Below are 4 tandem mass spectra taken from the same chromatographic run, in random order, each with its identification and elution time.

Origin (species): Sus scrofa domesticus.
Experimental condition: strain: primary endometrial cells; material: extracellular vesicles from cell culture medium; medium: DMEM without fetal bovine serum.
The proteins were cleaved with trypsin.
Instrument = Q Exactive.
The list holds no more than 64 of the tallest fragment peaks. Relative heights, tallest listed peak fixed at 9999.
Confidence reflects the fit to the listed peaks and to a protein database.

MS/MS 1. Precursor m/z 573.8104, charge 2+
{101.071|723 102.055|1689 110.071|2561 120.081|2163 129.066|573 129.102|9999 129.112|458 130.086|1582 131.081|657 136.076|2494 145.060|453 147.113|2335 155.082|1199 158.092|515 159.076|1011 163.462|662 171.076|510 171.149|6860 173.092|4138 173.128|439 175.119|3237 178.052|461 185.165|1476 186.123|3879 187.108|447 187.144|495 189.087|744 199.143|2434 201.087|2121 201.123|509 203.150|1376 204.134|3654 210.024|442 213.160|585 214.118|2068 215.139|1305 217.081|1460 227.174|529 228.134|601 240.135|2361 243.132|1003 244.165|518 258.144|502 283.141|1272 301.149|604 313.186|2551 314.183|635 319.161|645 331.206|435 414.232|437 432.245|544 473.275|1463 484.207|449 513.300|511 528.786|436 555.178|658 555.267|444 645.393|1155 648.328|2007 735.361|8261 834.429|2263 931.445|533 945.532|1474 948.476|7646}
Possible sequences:
1. VVNVSSTEGVR (prob. 99%)
Assignments: 102.055 imm(E) | 129.112 imm(R) | 158.092 y1-NH3 | 171.149 a2 | 175.119 y1 | 199.143 b2 | 283.141 int(NVS-H2O) | 301.149 int(NVS) | 313.186 b3 | 314.183 y3-NH3 | 331.206 y3 | 648.328 y6 | 735.361 y7 | 834.429 y8 | 931.445 y9-NH3 | 948.476 y9
tR = 27.9 min

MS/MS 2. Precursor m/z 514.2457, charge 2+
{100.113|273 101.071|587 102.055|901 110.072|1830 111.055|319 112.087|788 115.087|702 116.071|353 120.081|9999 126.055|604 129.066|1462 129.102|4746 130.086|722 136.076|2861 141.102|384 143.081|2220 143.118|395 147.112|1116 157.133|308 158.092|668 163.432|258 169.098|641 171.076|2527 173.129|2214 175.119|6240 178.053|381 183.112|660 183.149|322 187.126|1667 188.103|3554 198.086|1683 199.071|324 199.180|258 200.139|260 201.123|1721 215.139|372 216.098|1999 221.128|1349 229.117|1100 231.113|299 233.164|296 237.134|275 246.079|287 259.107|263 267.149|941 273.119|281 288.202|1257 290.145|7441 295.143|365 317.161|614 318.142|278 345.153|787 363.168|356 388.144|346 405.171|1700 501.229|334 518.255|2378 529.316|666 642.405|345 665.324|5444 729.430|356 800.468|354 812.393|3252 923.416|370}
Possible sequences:
1. NTFFLDDR (prob. 99%)
Assignments: 112.087 imm(R-NH3) | 120.081 imm(F) | 158.092 y1-NH3 | 175.119 y1 | 188.103 a2 | 198.086 b2-H2O | 199.071 b2-NH3 | 201.123 int(LD-CO) | 216.098 b2 | 229.117 int(LD) | 267.149 int(FF-CO) | 273.119 y2-NH3 | 290.145 y2 | 295.143 int(FF) | 345.153 b3-H2O | 363.168 b3 | 388.144 y3-NH3 | 405.171 y3 | 501.229 y4-NH3 | 518.255 y4 | 665.324 y5 | 812.393 y6
tR = 58.0 min

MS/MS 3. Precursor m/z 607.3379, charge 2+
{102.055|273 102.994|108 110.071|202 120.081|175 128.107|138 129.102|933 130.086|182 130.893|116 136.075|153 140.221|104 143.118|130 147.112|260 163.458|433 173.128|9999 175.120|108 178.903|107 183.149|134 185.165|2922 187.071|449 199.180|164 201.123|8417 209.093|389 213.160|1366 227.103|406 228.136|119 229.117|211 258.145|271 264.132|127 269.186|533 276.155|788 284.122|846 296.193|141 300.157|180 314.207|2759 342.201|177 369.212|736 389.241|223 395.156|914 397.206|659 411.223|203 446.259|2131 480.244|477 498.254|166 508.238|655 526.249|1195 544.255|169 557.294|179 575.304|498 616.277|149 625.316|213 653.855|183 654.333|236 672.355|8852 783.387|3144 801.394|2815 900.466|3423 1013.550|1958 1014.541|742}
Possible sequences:
1. SLLVEPEGLEK (prob. 99%)
Assignments: 102.055 imm(E) | 129.102 y1-H2O | 130.086 y1-NH3 | 147.112 y1 | 173.128 a2 | 185.165 int(LV-CO) | 187.071 int(EG) | 201.123 b2 | 209.093 int(EP-H2O) | 213.160 int(LV) | 227.103 int(EP) | 229.117 int(VE) | 258.145 y2-H2O | 276.155 y2 | 284.122 int(PEG) | 296.193 b3-H2O | 300.157 int(EGL) | 314.207 b3 | 342.201 int(LVE) | 389.241 y3 | 397.206 int(PEGL) | 446.259 y4 | 526.249 int(PEGLE) | 557.294 y5-H2O | 575.304 y5 | 672.355 y6 | 783.387 y7-H2O | 801.394 y7 | 900.466 y8 | 1013.550 y9
tR = 56.9 min

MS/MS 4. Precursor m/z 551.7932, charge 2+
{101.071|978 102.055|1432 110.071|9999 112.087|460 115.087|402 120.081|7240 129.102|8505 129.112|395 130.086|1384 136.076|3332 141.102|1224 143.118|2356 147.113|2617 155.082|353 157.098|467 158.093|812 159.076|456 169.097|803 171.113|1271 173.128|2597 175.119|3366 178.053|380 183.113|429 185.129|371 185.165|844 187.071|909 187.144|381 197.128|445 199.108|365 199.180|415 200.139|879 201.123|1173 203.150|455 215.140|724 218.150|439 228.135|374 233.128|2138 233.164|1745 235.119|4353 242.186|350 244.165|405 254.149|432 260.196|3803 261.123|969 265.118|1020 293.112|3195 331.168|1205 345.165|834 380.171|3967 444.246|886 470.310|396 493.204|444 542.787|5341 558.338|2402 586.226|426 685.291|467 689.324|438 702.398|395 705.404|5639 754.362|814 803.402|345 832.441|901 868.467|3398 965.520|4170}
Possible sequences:
1. HPYFGAVVGR (prob. 99%)
Assignments: 110.071 imm(H) | 112.087 imm(R-NH3) | 120.081 imm(F) | 129.102 int(VG-CO) | 129.112 imm(R) | 136.076 imm(Y) | 143.118 int(AV-CO) | 157.098 int(VG) | 158.093 y1-NH3 | 171.113 int(AV) | 175.119 y1 | 228.135 int(GAV) | 233.128 int(PY-CO) | 235.119 b2 | 261.123 int(PY) | 380.171 b3-H2O | 542.787 precursor-H2O^2 | 558.338 y6 | 705.404 y7 | 754.362 b7-H2O | 868.467 y8 | 965.520 y9
tR = 47.1 min